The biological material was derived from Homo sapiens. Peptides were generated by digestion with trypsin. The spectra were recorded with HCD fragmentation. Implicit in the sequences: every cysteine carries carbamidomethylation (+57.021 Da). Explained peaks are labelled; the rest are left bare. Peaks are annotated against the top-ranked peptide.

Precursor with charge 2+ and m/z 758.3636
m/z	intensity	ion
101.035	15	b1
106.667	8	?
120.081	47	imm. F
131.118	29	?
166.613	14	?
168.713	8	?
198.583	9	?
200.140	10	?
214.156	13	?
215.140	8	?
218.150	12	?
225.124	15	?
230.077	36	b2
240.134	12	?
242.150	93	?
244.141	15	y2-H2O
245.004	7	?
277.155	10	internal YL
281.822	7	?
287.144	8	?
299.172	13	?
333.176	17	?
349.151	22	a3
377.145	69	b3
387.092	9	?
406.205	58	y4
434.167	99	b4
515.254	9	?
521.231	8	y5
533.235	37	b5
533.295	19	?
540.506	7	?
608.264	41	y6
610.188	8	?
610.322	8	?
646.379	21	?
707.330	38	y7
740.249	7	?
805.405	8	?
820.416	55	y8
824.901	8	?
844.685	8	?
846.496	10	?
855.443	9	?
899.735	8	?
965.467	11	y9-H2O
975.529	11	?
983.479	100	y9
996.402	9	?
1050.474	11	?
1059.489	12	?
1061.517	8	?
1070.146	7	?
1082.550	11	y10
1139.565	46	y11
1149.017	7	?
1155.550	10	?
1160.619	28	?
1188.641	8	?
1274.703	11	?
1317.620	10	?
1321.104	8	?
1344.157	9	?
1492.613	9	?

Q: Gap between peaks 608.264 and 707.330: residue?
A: Delta = 99.066; match: valine (V) (residue mass 99.068).

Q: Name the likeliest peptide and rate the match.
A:
#1 [+43.0058]-GEFGVYLVSDGSSR (confidence 99%)

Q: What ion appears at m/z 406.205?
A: m/z 406.205, ion y4, the last 4 residues (GSSR), charge 1+.

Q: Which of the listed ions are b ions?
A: b1, b2, b3, b4 and b5.